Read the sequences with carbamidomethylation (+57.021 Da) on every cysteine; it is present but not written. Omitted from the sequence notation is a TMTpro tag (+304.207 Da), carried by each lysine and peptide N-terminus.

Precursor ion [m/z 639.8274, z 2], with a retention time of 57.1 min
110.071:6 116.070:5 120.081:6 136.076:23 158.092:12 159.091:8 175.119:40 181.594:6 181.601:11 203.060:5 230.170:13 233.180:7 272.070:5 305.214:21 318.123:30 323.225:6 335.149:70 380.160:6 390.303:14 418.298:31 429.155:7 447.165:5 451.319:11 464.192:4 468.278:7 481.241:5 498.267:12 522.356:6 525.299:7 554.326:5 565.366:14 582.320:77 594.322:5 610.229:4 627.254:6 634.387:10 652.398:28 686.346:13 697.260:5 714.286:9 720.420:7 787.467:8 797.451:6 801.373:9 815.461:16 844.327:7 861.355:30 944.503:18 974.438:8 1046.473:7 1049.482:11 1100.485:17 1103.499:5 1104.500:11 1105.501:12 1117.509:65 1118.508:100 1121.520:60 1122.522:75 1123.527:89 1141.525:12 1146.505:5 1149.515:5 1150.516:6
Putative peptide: IFSYECR
Estimated probability: 99%
Cleavages seen: 6 of 6; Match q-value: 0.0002; Protein match: L-gulonolactone oxidase (Gulo, P58710); Residues: 295-301; Species: Mus musculus; Observed mass: 1277.640 Da
Peaks accounted for: 120.081: imm F | 136.076: imm Y | 158.092: y1-NH3 | 175.119: y1 | 305.214: whole tag | 318.123: y2-NH3 | 335.149: y2 | 390.303: a1 | 418.298: b1 | 447.165: y3-NH3 | 464.192: y3 | 565.366: b2 | 610.229: y4-NH3 | 627.254: y4 | 634.387: b3-H2O | 652.398: b3 | 697.260: y5-NH3 | 714.286: y5 | 787.467: a4 | 797.451: b4-H2O | 815.461: b4 | 844.327: y6-NH3 | 861.355: y6 | 944.503: b5

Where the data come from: The biological source of the sample is Mus musculus. Recorded for this sample: material: liver; mixed channels: liver from 8 mouse strains (129S1/SvImJ, A/J, C57BL/6J, CAST/EiJ, NOD/ShiLtJ, NZO/HlLtJ, PWK/PhJ, WSB/EiJ). enzyme=trypsin. Precursors were fragmented using HCD; instrument: Orbitrap Eclipse.